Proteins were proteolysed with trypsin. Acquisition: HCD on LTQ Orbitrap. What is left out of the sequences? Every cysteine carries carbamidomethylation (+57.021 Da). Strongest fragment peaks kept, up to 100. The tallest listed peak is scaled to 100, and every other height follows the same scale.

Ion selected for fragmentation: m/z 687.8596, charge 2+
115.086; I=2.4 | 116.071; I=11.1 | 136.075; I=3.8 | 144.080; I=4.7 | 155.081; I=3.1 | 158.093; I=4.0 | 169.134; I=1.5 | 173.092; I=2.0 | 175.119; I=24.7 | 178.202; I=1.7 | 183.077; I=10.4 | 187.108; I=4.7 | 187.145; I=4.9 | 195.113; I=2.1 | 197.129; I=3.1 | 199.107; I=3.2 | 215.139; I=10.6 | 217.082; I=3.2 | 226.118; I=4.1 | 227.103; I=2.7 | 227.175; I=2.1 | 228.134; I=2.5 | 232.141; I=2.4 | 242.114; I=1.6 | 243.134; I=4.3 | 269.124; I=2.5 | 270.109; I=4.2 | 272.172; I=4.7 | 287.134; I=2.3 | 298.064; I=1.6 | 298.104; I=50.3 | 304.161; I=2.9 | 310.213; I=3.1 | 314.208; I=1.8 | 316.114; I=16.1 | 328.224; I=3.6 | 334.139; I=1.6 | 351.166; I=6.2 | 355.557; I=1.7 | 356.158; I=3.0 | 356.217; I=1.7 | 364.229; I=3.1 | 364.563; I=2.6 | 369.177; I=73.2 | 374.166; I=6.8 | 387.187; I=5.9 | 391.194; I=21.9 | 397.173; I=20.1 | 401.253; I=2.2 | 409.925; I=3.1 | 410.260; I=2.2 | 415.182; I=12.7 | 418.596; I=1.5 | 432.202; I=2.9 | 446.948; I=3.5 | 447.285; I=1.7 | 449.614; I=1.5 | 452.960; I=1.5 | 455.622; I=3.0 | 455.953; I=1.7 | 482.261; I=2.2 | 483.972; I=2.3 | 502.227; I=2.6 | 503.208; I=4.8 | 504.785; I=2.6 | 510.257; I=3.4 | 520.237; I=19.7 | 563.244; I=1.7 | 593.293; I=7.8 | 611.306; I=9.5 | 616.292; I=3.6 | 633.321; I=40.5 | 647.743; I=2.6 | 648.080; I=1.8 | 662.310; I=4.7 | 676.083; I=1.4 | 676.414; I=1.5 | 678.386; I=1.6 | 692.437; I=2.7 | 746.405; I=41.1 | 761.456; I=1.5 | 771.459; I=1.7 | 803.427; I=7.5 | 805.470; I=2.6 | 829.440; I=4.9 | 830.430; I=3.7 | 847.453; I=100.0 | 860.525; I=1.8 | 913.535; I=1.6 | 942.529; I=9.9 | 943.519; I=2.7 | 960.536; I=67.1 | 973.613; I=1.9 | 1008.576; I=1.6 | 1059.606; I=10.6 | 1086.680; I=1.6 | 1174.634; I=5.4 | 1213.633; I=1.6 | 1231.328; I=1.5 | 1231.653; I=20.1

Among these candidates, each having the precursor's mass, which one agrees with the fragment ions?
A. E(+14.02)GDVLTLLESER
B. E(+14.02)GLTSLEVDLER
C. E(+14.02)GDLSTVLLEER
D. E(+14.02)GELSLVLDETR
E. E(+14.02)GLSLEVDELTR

Answer: A (E(+14.02)GDVLTLLESER).

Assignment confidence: 0.90
Fragment assignments: 175.12 (y_1), 304.16 (y_2), 391.19 (y_3), 520.24 (y_4), 633.32 (y_5), 746.41 (y_6), 847.45 (y_7), 960.54 (y_8), 1059.61 (y_9), 1174.63 (y_10), 1231.65 (y_11), 316.11 (b_3), 415.18 (b_4), 158.09 (y_1-NH3), 287.13 (y_2-NH3), 374.17 (y_3-NH3), 502.23 (y_4-H2O), 503.21 (y_4-NH3), 616.29 (y_5-NH3), 829.44 (y_7-H2O), 830.43 (y_7-NH3), 942.53 (y_8-H2O), 943.52 (y_8-NH3), 1213.63 (y_11-H2O), 183.08 (b_2-H2O), 298.10 (b_3-H2O), 397.17 (b_4-H2O), 510.26 (b_5-H2O), 611.31 (b_6-H2O), 116.07 (a_1), 173.09 (a_2), 387.19 (a_4), 187.15 (int(LT-CO)), 197.13 (int(LT-H2O)), 215.14 (int(LT)), 217.08 (int(ES)), 227.18 (int(LL)), 243.13 (int(LE)), 310.21 (int(LTL-H2O)), 314.21 (int(VLT)), 328.22 (int(LTL)), 356.22 (int(LLE))